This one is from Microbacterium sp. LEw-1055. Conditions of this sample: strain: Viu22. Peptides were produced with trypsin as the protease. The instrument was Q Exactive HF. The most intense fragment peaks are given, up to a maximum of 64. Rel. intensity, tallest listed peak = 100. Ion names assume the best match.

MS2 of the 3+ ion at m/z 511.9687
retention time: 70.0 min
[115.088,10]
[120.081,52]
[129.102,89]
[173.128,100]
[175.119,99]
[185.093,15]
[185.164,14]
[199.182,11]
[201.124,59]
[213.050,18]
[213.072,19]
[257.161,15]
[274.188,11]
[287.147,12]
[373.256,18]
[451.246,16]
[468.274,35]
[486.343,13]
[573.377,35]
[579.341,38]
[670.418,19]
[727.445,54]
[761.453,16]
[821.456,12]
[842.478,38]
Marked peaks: 175.119: y1 +R, 274.188: y2 +V, 373.256: y3 +V, 486.343: y4 +I, 573.377: y5 +S, 670.418: y6 +P, 727.445: y7 +G, 842.478: y8 +D, 451.246: b3 +RFF, 579.341: b4 +K, 257.161: y2-NH3, 287.147: b2-NH3, 173.128: internal SI-CO, 185.093: internal PS, 201.124: internal SI, 120.081: imm. F
Top hit: RFFKIDGPSIVVR (50%); or RFFKIDGPSLVVR (50%)
The sequence fits with Ile and with Leu.
Neutral mass: 1532.884 Da